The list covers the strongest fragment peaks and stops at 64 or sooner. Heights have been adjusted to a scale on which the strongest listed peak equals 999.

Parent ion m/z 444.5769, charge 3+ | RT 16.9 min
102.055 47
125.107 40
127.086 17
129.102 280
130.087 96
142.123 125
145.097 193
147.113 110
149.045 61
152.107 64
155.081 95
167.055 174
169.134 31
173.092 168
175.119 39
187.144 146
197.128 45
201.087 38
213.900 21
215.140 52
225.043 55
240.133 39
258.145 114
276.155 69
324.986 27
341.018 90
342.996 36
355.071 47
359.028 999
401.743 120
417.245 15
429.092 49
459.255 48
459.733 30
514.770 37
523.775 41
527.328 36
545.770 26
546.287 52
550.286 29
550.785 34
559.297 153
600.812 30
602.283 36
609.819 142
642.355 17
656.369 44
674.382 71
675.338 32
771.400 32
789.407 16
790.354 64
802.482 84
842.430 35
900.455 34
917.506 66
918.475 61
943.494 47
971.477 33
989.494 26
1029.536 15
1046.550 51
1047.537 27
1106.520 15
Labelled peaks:
m/z 147.113: y1
m/z 276.155: y2
m/z 674.382: y5
m/z 802.482: y6
m/z 401.743: y6^2
m/z 917.506: y7
m/z 459.255: y7^2
m/z 1046.550: y8
m/z 523.775: y8^2
m/z 559.297: y9^2
m/z 609.819: y10^2
m/z 215.140: b2
m/z 129.102: y1-H2O
m/z 130.087: y1-NH3
m/z 258.145: y2-H2O
m/z 656.369: y5-H2O
m/z 514.770: y8-H2O^2
m/z 550.286: y9-H2O^2
m/z 550.785: y9-NH3^2
m/z 600.812: y10-H2O^2
m/z 197.128: b2-H2O
m/z 187.144: a2
m/z 527.328: internal KRIE
m/z 102.055: E immonium
Putative peptide: LTAEDKRIEEK
Reliability: almost certain, 99%
Modifications: none
Formula: C56H98N16O21
Bonds covered: 8 of 10
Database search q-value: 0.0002
Precursor neutral mass: 1330.709 Da
Order not shown by the fragments: R7-E9

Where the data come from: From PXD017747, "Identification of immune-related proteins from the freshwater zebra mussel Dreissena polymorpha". Material from Dreissena polymorpha was analysed. Protein digestion was performed with trypsin. Recorded on Q Exactive HF.